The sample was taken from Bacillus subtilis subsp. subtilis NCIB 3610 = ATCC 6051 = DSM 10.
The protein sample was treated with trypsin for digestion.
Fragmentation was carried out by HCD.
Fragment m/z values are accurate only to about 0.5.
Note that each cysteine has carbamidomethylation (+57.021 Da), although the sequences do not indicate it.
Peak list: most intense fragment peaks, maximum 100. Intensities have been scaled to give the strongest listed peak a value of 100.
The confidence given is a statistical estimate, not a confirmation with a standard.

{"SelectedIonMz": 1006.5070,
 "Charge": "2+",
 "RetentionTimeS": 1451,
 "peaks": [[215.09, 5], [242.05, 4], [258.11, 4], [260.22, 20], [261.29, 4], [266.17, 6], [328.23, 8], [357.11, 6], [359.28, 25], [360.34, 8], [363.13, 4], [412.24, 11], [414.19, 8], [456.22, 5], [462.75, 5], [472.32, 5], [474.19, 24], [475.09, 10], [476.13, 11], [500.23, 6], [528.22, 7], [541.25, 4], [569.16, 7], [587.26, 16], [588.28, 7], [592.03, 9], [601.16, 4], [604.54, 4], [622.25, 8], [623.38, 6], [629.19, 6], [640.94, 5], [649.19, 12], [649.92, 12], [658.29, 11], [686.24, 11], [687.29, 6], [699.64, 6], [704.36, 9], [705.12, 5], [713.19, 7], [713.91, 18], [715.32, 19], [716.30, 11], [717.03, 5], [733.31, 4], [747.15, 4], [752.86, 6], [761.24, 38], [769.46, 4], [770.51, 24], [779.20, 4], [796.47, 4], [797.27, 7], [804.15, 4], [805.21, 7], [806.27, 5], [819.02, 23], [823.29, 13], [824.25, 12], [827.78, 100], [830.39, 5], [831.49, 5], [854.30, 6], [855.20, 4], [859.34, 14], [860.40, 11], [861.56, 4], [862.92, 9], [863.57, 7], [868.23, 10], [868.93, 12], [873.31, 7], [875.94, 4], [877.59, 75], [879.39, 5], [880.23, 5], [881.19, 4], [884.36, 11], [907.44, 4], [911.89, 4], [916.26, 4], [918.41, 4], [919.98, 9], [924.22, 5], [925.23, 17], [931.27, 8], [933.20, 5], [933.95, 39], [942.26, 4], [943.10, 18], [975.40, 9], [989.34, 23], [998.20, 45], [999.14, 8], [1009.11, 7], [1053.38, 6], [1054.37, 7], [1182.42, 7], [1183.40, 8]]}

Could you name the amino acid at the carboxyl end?
Lysine [K].

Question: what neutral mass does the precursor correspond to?
A neutral mass of 2010.999 Da follows from (m/z − 1.00728) × 2.

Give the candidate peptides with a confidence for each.
AADRNTGHTEEDKLDVLK [very high]

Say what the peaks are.
258.11 (b3+), 260.22 (y2+), 359.28 (y3+), 360.34 (y3+ iso1), 414.19 (b4+), 456.22 (y4-H2O+), 474.19 (y4+), 475.09 (y4+ iso1), 500.23 (a5+), 528.22 (b5+), 587.26 (y5+), 588.28 (y5+ iso1), 601.16 (a6+), 629.19 (b6+), 649.19 (b12++), 658.29 (a7+), 686.24 (b7+), 687.29 (b7+ iso1), 715.32 (y6+), 716.30 (y6+ iso1), 805.21 (b8-H2O+), 823.29 (b8+), 827.78 (b15++), 830.39 (y7+), 1053.38 (b10+), 1182.42 (b11+)

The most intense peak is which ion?
The ion at m/z 827.78 is b15++, corresponding to the first 15 residues (AADRNTGHTEEDKLD), charge 2+.